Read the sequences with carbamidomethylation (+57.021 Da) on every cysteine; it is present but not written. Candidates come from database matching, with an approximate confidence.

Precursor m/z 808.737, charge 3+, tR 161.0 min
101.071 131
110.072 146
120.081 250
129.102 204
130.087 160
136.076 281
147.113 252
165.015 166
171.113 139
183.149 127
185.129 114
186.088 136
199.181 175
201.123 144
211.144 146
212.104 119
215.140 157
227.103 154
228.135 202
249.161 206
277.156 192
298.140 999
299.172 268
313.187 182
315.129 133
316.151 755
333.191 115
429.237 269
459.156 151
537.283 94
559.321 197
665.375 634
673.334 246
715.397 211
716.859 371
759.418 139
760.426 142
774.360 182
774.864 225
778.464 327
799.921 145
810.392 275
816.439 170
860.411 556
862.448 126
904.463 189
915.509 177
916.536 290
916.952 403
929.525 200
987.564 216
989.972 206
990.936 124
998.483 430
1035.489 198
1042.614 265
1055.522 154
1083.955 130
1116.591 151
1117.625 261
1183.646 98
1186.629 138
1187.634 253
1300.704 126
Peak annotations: 110.072 [imm. H] | 120.081 [imm. F] | 129.102 [y1-H2O] | 130.087 [y1-NH3] | 136.076 [imm. Y] | 147.113 [y1] | 201.123 [internal SI] | 212.104 [internal PN] | 215.140 [internal LT] | 249.161 [internal IY-CO] | 277.156 [internal IY] | 298.140 [b3-H2O] | 316.151 [b3] | 429.237 [b4] | 537.283 [y4-H2O] | 673.334 [y11^2] | 716.859 [y12^2] | 774.360 [y13^2] | 774.864 [y13^2 isotope] | 860.411 [y15^2] | 904.463 [y7] | 916.952 [y16^2] | 989.972 [y17-NH3^2] | 998.483 [y17^2]
Best match: DSIIYLTADSPNVMTTFRHDK
Posterior probability: 99%
PTMs: none | Explained intensity: 48% | Organism: Homo sapiens | Observed mass: 2423.189 Da | Order not shown by the fragments: D1-I3, T7-A8, P11-M14, T15-D20

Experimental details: Material from Homo sapiens was analysed. Conditions of this sample: method: Q Exactive, LC-MS/MS. Peptides were generated by digestion with trypsin. Spectra were acquired by HCD fragmentation.